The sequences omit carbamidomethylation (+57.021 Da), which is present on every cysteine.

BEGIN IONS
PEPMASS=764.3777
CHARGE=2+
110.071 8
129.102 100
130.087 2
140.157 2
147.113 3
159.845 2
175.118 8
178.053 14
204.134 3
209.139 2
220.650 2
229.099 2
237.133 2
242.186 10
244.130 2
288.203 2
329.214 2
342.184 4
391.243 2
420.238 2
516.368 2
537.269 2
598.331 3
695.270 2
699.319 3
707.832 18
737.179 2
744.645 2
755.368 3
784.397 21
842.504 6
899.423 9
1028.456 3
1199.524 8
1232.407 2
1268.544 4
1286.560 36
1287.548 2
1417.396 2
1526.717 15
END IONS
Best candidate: IKSGNEN(+0.98)GEFYLR
Posterior probability: 0.99
Elemental formula: C67H102N18O23
Intensity explained: 41%
Bond coverage: 9 of 12
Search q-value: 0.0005
Observed mass: 1526.741 Da
Assignments: 175.12 y1 +R | 288.20 y2 +L | 598.33 y4 +FY | 784.40 y6 +GE | 899.42 y7 +N(+0.98) | 1028.46 y8 +E | 1199.52 y10 +GN | 1286.56 y11 +S | 707.83 y12 2+ +K | 242.19 b2 +IK | 329.21 b3 +S | 1268.54 y11-H2O | 699.32 y12-NH3 2+ | 755.37 precursor-H2O 2+

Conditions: organism=Homo sapiens. Sample conditions: material: cerebrospinal fluid. Protease: trypsin. Data acquired on Q Exactive. Charge deconvolution was applied to those fragments whose charge was readable.